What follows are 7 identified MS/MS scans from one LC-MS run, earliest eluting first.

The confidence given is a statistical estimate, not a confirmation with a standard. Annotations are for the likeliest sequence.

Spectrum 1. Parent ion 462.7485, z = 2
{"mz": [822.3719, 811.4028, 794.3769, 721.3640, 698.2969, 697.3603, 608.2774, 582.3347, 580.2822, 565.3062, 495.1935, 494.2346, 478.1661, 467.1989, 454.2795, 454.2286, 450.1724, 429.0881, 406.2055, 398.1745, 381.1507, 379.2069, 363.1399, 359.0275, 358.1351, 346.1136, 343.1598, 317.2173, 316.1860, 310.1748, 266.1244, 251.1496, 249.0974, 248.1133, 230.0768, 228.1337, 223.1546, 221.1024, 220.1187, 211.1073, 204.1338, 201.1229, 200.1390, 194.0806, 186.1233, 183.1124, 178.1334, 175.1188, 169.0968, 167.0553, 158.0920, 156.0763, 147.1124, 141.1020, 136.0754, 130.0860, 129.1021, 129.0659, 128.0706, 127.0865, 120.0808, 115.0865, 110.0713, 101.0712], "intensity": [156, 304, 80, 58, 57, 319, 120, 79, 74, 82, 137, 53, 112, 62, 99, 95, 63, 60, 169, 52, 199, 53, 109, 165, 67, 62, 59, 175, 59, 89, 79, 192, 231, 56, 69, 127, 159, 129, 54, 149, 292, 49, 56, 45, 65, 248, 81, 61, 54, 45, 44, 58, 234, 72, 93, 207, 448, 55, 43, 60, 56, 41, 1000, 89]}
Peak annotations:
147.11 y1 +K
204.13 y2 +G
317.22 y3 +L
454.28 y4 +H
582.33 y5 +Q
697.36 y6 +D
811.40 y7 +N
406.21 y7++
228.13 b2 +LN
343.16 b3 +D
608.28 b5 +QH
721.36 b6 +L
129.10 y1-H2O
130.09 y1-NH3
186.12 y2-H2O
565.31 y5-NH3
794.38 y7-NH3
211.11 b2-NH3
200.14 a2
580.28 a5
223.15 HL-CO internal
230.08 ND internal
251.15 HL internal
266.12 QH internal
358.14 NDQ internal
379.21 QHL internal
381.15 DQH internal
494.23 DQHL internal
495.19 NDQH internal
101.07 imm(Q)
110.07 imm(H)
Likeliest peptide: LNDQHLGK
How sure: 0.99
Modifications: none; Formula: C39H65N13O13; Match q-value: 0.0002

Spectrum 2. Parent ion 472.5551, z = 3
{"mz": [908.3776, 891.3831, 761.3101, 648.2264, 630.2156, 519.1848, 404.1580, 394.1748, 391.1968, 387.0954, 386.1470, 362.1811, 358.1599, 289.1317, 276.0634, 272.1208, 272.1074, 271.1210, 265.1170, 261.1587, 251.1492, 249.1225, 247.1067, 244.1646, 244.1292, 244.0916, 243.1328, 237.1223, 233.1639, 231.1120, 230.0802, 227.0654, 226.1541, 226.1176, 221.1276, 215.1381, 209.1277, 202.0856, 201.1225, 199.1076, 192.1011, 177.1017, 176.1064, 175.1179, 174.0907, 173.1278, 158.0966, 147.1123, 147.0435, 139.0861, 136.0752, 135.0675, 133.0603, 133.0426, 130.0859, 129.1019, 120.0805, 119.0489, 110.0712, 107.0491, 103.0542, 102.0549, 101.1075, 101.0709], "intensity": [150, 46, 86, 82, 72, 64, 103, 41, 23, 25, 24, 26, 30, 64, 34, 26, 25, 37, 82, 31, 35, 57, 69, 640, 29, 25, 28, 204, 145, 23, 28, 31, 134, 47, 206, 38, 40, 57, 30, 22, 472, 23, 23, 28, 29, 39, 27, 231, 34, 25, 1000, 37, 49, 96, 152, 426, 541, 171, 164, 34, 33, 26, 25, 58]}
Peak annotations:
147.11 y1 +K
244.16 y2 +P
891.38 y7
265.12 b2 +YT
129.10 y1-H2O
130.09 y1-NH3
226.15 y2-H2O
247.11 b2-H2O
394.17 b3-H2O
237.12 a2
215.14 IE-CO internal
221.13 TF-CO internal
231.11 TF-H2O internal
233.16 FI-CO internal
243.13 IE internal
244.13 KD internal
249.12 TF internal
261.16 FI internal
276.06 DC(+57.02) internal
289.13 C(+57.02)K internal
358.16 IED internal
404.16 DC(+57.02)K internal
519.18 DC(+57.02)KD internal
101.11 imm(K)
102.05 imm(E)
120.08 imm(F)
133.04 imm(C(cam))
136.08 imm(Y)
Likeliest peptide: YTFIEDC(+57.02)KDPK
How sure: 0.90
Modifications: carbamidomethylation on C7; Formula: C63H94N14O21S; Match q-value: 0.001; Protein's organism: Brugia malayi

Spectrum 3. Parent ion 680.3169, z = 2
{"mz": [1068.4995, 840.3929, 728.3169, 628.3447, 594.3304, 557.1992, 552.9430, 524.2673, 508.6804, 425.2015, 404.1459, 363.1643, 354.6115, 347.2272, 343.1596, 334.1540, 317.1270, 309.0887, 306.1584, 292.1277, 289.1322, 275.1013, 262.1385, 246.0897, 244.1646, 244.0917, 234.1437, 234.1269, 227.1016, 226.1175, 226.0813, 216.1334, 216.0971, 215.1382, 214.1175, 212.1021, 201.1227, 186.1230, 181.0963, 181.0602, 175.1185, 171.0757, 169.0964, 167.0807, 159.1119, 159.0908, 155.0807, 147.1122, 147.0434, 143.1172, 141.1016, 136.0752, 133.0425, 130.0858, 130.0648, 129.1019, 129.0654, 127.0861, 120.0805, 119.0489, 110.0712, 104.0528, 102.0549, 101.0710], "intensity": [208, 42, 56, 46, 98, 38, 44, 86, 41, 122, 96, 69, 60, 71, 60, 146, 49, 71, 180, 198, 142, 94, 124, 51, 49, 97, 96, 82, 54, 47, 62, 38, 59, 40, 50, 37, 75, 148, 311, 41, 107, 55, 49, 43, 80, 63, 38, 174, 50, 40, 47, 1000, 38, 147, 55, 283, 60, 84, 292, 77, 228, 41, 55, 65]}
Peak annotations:
147.11 y1 +K
262.14 y2 +D
425.20 y3 +Y
524.27 y4 +V
1068.50 y9
292.13 b2 +YQ
363.16 b3 +A
129.10 y1-H2O
130.09 y1-NH3
275.10 b2-NH3
317.13 AMN internal
343.16 NEV internal
101.07 imm(Q)
102.05 imm(E)
104.05 imm(M)
136.08 imm(Y)
Likeliest peptide: YQAMNEVVYDK
How sure: 0.99
Modifications: none; Formula: C60H90N14O20S; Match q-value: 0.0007; Protein's organism: Brugia malayi

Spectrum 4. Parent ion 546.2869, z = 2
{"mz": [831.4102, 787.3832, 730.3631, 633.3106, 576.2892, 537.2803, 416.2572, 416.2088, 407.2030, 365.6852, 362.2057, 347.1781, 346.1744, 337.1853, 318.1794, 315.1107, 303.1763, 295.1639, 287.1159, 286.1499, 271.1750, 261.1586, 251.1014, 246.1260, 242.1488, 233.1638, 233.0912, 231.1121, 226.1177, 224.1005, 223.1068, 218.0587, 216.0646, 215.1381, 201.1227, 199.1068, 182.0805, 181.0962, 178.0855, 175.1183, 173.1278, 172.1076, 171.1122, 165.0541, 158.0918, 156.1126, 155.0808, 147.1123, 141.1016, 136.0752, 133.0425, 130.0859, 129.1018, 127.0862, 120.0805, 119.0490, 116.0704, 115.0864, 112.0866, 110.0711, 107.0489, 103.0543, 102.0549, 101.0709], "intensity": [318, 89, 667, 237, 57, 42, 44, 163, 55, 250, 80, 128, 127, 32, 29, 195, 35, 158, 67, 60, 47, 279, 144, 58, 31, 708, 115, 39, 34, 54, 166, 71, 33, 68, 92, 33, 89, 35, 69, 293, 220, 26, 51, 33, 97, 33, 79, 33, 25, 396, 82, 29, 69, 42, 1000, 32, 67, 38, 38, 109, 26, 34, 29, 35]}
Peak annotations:
175.12 y1 +R
303.18 y2 +Q
416.26 y3 +I
576.29 y4 +C(+57.02)
633.31 y5 +G
730.36 y6 +P
365.69 y6++
831.41 y7 +T
416.21 y7++
261.16 b2 +FI
362.21 b3 +T
158.09 y1-NH3
286.15 y2-NH3
407.20 y7-H2O++
233.16 a2
537.28 p-H2O++
127.09 PG-CO internal
155.08 PG internal
171.11 TP-CO internal
181.10 TP-H2O internal
199.11 TP internal
215.14 IT internal
218.06 GC(+57.02) internal
242.15 IQ internal
315.11 PGC(+57.02) internal
101.07 imm(Q)
112.09 imm(R-NH3)
120.08 imm(F)
133.04 imm(C(cam))
Likeliest peptide: FITPGC(+57.02)IQR
How sure: 0.99
Modifications: carbamidomethylation on C6; Formula: C48H78N14O13S; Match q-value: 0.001; Protein's organism: Brugia malayi

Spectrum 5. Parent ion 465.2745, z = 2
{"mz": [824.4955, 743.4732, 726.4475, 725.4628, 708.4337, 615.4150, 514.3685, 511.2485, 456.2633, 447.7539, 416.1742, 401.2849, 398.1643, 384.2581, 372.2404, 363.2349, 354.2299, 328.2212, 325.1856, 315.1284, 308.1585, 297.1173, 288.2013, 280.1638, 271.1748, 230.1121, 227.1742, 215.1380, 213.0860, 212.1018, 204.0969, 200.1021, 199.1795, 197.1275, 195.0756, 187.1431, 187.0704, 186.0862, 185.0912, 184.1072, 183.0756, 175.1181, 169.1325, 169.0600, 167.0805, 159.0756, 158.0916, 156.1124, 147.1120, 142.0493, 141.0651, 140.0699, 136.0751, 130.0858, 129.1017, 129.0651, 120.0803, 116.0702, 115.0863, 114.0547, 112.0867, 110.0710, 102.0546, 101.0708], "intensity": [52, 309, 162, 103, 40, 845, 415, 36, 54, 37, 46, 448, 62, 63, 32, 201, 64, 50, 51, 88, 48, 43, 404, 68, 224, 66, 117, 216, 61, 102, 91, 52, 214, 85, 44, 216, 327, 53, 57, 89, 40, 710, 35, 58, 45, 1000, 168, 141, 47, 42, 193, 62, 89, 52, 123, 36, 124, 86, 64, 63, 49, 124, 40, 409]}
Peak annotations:
175.12 y1 +R
288.20 y2 +I
401.28 y3 +I
514.37 y4 +L
615.42 y5 +T
743.47 y6 +Q
372.24 y6++
187.07 b2 +DA
315.13 b3 +Q
416.17 b4 +T
158.09 y1-NH3
271.17 y2-NH3
384.26 y3-NH3
725.46 y6-H2O
726.45 y6-NH3
363.23 y6-H2O++
169.06 b2-H2O
297.12 b3-H2O
398.16 b4-H2O
511.25 b5-H2O
159.08 a2
456.26 p-H2O++
187.14 TL-CO internal
197.13 TL-H2O internal
199.18 LI-CO internal
200.10 AQ internal
212.10 QT-H2O internal
215.14 TL internal
227.17 LI internal
230.11 QT internal
328.22 TLI internal
101.07 imm(Q)
112.09 imm(R-NH3)
Likeliest peptide: DAQTLIIR
How sure: 0.99
Modifications: none; Formula: C40H72N12O13; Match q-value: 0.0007; Protein's organism: Brugia malayi

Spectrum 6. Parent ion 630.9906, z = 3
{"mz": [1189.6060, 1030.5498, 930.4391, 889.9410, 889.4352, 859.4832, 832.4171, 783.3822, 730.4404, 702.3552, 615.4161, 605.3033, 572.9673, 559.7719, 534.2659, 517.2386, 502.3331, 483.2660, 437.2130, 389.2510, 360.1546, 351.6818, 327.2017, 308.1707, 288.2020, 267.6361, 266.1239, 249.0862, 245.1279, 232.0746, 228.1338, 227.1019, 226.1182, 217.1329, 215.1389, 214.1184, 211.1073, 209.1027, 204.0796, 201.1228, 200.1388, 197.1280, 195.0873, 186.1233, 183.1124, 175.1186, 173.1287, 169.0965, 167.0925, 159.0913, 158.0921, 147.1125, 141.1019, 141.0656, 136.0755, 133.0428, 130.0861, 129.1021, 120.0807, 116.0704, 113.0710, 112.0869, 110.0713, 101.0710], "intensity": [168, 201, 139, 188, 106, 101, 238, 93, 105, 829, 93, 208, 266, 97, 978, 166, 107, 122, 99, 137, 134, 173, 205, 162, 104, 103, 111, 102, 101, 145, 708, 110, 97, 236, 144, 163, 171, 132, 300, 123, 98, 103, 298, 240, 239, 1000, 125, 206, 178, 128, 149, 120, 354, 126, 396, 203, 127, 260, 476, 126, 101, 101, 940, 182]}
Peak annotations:
175.12 y1 +R
437.21 y3 +FD
534.27 y4 +P
267.64 y4++
605.30 y5 +A
702.36 y6 +P
351.68 y6++
930.44 y9 +GGN
832.42 y16++
889.44 y17++ +N
228.13 b2 +IN
327.20 b3 +V
1189.61 b12
158.09 y1-NH3
517.24 y4-NH3
211.11 b2-NH3
200.14 a2
141.10 PA-CO internal
167.09 GH-CO internal
169.10 PA internal
186.12 NV-CO internal
195.09 GH internal
209.10 HA internal
214.12 NV internal
217.13 PF-CO internal
245.13 PF internal
266.12 GHA internal
308.17 LGH internal
360.15 PFD internal
101.07 imm(Q)
110.07 imm(H)
112.09 imm(R-NH3)
120.08 imm(F)
889.94 y17++ iso1
Likeliest peptide: INVLGHAQQGGNPAPFDR
How sure: 0.99
Modifications: none; Formula: C82H127N27O25; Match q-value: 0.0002; Protein's organism: Brugia malayi

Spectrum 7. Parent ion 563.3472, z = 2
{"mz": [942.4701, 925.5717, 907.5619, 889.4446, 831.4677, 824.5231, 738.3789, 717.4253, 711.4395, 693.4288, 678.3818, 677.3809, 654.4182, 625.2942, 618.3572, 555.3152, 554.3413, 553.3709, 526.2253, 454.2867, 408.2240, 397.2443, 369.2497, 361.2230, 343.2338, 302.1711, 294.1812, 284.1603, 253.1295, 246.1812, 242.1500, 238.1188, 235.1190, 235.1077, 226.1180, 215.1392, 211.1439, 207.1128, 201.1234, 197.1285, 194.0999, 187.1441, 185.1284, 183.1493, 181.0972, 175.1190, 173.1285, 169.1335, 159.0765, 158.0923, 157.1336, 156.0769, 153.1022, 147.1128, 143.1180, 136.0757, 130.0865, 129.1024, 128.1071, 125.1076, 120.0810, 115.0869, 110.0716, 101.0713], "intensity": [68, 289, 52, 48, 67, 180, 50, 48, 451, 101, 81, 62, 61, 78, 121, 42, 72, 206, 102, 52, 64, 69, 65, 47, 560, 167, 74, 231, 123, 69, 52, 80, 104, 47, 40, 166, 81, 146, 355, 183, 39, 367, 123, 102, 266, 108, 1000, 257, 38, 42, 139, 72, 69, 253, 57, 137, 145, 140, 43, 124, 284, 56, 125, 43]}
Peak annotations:
147.11 y1 +K
246.18 y2 +V
343.23 y3 +P
553.37 y5 +PL
654.42 y6 +T
711.44 y7 +G
824.52 y8 +L
925.57 y9 +T
201.12 b2 +SL
302.17 b3 +T
129.10 y1-H2O
130.09 y1-NH3
693.43 y7-H2O
907.56 y9-H2O
454.29 y9-H2O++
284.16 b3-H2O
397.24 b4-H2O
555.32 b6-H2O
173.13 a2
554.34 p-H2O++
159.08 GT internal
169.13 PV-CO internal
183.15 PL-CO internal
187.14 LT-CO internal
197.13 PV internal
211.14 PL internal
215.14 LT internal
Likeliest peptide: SLTLGTPLPVK
How sure: 0.99
Modifications: none; Formula: C52H92N12O15; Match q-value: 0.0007

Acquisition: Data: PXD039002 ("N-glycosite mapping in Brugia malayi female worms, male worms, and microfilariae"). Source species: Brugia malayi. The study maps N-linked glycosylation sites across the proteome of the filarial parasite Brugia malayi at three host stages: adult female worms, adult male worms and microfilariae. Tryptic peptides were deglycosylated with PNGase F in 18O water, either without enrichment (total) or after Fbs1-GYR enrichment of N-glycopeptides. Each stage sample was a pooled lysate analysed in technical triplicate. Sample conditions: material: microfilariae; time: microfilariae; treatment: PNGase F deglycosylation in 18O water; extract: total tryptic peptides (no enrichment). Proteins were digested with trypsin. Fragment spectra were generated by HCD and measured on Q Exactive.